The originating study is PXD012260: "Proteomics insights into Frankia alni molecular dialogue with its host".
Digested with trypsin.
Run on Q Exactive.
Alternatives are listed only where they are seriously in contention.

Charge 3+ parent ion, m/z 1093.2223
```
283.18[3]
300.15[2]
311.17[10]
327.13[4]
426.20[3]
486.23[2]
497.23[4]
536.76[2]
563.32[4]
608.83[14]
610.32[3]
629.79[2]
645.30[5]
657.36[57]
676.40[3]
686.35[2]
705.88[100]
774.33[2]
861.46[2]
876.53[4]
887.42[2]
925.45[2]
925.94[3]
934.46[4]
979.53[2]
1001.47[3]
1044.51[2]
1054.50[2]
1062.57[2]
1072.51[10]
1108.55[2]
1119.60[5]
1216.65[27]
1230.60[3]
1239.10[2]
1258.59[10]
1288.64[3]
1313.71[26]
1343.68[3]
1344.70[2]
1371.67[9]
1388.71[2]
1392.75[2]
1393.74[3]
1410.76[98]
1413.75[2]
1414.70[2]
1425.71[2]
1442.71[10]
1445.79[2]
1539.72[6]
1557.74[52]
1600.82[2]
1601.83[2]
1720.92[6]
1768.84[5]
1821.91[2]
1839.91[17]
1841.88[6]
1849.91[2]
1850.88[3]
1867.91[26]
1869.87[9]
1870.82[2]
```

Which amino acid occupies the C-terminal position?
Arginine (R).

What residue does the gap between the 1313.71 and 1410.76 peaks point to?
The gap is 97.05, which matches proline (P), residue mass 97.05.

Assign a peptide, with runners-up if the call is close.
- ERFPDELNAWLADPNVPPPGGESLISTVTR (confidence 99%)

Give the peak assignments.
internal-LAD: 300.15
internal-PNV: 311.17
internal-DPN: 327.13
internal-DPNV: 426.20
internal-WLAD: 486.23
b9^2: 536.76
y5: 563.32
y12^2: 608.83
b10^2: 629.79
b5: 645.30
y13^2: 657.36
y6: 676.40
y14^2: 705.88
b6: 774.33
b7: 887.42
b16-H2O^2: 925.45
b16-NH3^2: 925.94
b16^2: 934.46
b8: 1001.47
a9: 1044.51
b9-H2O: 1054.50
y10: 1062.57
b9: 1072.51
b20^2: 1108.55
y11: 1119.60
y12: 1216.65
a10: 1230.60
b10: 1258.59
y13: 1313.71
a11: 1343.68
b11: 1371.67
y14-H2O: 1392.75
y14-NH3: 1393.74
y14: 1410.76
y27-NH3^2: 1414.70
b12: 1442.71
b13-H2O: 1539.72
b13: 1557.74
y17: 1720.92
b15: 1768.84
a16: 1839.91
b16-NH3: 1850.88
b16: 1867.91

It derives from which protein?
Bifunctional protein (Ribonuclease H/phosphoglycerate mutase) (FRAAL2221, Q0RNL6), residues 284 to 313.

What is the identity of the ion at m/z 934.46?
m/z 934.46 is b16^2: the first 16 residues (ERFPDELNAWLADPNV), charge 2+.

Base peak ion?
The peak at m/z 705.88 comes from y14^2, that is, the last 14 residues (PPPGGESLISTVTR), charge 2+.